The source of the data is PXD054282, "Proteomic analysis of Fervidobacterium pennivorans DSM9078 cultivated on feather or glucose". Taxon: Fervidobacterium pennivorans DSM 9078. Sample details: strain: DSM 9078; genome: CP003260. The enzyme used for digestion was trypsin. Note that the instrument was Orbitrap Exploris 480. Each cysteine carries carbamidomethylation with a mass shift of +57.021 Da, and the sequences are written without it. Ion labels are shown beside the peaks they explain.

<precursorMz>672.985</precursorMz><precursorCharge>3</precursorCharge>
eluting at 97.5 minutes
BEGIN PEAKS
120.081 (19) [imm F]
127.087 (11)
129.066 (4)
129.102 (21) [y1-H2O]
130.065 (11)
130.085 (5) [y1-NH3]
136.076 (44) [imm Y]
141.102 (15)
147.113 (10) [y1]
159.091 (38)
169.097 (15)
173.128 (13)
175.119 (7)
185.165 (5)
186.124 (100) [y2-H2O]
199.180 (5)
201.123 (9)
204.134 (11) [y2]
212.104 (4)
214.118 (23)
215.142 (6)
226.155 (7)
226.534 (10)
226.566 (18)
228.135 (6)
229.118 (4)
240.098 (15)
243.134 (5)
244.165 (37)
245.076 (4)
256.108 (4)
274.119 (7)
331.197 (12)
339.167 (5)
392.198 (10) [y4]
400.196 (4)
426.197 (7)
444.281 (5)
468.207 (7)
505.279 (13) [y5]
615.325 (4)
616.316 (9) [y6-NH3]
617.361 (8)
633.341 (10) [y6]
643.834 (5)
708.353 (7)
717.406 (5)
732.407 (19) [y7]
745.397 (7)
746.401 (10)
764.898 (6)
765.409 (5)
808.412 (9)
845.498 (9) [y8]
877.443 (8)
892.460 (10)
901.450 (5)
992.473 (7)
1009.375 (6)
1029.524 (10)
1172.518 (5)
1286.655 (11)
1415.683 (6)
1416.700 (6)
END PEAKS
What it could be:
* MTEQQFDEYLVQLGMGK (confidence 0.99)
Modifications: none | Molecular formula: C88H137N21O29S2 | Explained intensity: 38% | Bond coverage: 7 of 16 | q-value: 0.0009 | Protein's organism: Fervidobacterium pennivorans | Precursor neutral mass: 2015.933 Da | Residues whose order the peaks leave open: M1-Y9, G14-M15